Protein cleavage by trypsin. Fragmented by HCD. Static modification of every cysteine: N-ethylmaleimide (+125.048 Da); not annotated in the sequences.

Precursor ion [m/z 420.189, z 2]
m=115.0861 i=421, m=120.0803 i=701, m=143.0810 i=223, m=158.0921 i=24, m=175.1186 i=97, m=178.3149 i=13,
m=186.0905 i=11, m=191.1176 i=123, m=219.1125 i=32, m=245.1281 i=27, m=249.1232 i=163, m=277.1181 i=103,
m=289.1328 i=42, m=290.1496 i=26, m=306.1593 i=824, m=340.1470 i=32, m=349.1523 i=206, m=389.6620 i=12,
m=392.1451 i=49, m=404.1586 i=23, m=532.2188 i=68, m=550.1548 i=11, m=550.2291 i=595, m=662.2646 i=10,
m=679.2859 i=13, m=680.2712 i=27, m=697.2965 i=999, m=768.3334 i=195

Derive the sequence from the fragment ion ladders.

The precursor, m/z 420.189 with charge state 2+, has neutral mass 838.363 Da.

y ladder as read from the C-terminus, with water plus a proton (19.018) as the base:
y1 175.1186: +156.1008 = R
y2 306.1593: +131.0407 = M
y4 550.2291: +244.0698 = a gap that could be D + E, or M(+15.99) + P
y5 697.2965: +147.0674 = F
y6 768.3334: +71.0369 = A
From: last y ion; to: whole peptide (MH+); difference: 71.04 = A

Reading the b ions from the N-terminus, with a proton (1.007) as the start:
b2 143.0810: +142.0737 = perhaps A + A
b3 290.1496: +147.0686 = F

That gives AAF<gap 244.0698>MR; these steps do not settle the rest.

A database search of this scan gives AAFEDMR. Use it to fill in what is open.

ED accounts for the 244.0698 gap (calc. 244.070).
Its calculated mass is 838.364 Da, and the precursor gives 838.363.

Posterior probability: 99%
Peak annotations: y5 = 697.2965, y2 = 306.1593, imm. F = 120.0803, y4 = 550.2291, a2 = 115.0861, b2 = 143.0810, y5++ = 349.1523, y6 = 768.3334, internal FE-CO = 249.1232, internal AF-CO = 191.1176, internal FE = 277.1181, y1 = 175.1186, y4-H2O = 532.2188, internal FED = 392.1451, y2-NH3 = 289.1328, internal AF = 219.1125, y5-H2O++ = 340.1470, y5-NH3 = 680.2712, b3 = 290.1496, y1-NH3 = 158.0921, y3-NH3 = 404.1586, y5-H2O = 679.2859